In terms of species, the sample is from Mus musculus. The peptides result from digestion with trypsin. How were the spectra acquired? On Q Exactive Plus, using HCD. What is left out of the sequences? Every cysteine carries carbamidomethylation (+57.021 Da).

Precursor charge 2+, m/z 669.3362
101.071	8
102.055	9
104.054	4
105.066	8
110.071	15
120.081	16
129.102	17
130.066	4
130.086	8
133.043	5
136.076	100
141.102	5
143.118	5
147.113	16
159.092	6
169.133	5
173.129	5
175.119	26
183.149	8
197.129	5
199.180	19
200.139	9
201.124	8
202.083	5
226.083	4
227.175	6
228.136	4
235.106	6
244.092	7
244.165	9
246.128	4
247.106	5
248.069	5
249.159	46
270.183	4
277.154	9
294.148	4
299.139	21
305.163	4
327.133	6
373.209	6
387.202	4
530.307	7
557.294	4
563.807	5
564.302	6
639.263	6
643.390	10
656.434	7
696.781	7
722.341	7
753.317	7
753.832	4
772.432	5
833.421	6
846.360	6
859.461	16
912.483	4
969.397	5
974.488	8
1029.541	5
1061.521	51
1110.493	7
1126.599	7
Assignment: YLSDSELNQLR
Chance of being right: 0.99
PTMs: none
Calculated mass: 1336.6623 Da
Precursor mass error: -3.3 ppm
Explained intensity: 49%
Cleavages seen: 7 of 10
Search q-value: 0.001
Source protein: Protein bassoon (Bsn, O88737)
Location: 3020-3030
Organism: Mus musculus
Order not fixed by the main ion series: Y1-L2, N8-L10
Identified fragments:
m/z 101.07: immonium Q
m/z 102.06: immonium E
m/z 136.08: immonium Y
m/z 173.13: internal LS-CO
m/z 175.12: y1+
m/z 200.14: internal LN-CO
m/z 201.12: internal LS
m/z 228.14: internal LN
m/z 249.16: a2+
m/z 277.15: b2+
m/z 530.31: y4+
m/z 643.39: y5+
m/z 772.43: y6+
m/z 859.46: y7+
m/z 974.49: y8+
m/z 1061.52: y9+